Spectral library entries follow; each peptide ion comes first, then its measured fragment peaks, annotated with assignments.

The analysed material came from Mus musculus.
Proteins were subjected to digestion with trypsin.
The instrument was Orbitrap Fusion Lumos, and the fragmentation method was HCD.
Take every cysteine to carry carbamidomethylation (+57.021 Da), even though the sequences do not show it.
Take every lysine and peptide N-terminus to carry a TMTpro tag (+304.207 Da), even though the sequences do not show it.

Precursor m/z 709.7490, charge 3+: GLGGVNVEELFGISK
102.05	7	immonium E
104.11	8	?
110.07	7	?
120.08	21	immonium F
158.96	17	?
178.26	100	?
178.27	25	?
202.96	7	?
226.12	8	?
230.17	16	?
259.09	15	int(EE)
261.95	6	?
286.98	6	?
305.22	13	cleaved tag
344.72	21	?
401.74	22	?
451.28	42	?
451.32	33	y1
475.32	9	b2
515.80	19	?
538.35	60	y2
564.41	7	?
589.36	25	b4
651.44	8	y3
660.69	9	?
688.43	21	b5
701.31	7	?
719.43	7	?
729.91	7	?
750.13	8	?
775.47	13	?
802.47	62	b6
855.52	16	y5
901.54	20	b7
983.99	12	?
987.00	9	?
1030.60	9	b8
1159.63	24	b9
1262.69	8	?
1264.69	8	?
Match probability: 99%

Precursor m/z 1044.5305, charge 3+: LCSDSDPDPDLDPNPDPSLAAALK
167.08	22	int(PS-H2O)
178.26	97	?
184.11	8	int(PN-CO)
185.09	23	int(PS)
212.10	49	int(PN)
213.09	54	int(DP)
230.17	8	?
280.17	17	int(PSL-H2O)
298.18	12	int(PSL)
305.21	15	cleaved tag
327.13	15	int(DPN)
328.11	11	int(DPD)
369.21	17	int(PSLA)
379.16	8	?
418.30	33	b1
424.18	23	int(DPNP)
440.25	9	int(PSLAA)
441.20	47	int(DPDL)
451.32	85	y1
451.35	9	?
492.24	11	?
564.40	69	y2
578.33	14	b2
581.29	9	int(PDPSLA)
635.44	63	y3
706.48	62	y4
721.35	8	?
777.52	55	y5
780.39	32	b4
867.42	18	b5
890.60	10	y6
964.44	13	b6-H2O
977.63	12	y7
982.45	100	b6
1074.68	52	y8
1074.80	9	?
1194.53	72	b8
1286.76	16	y10
1406.61	9	b10
1634.72	16	b12
Match probability: 99%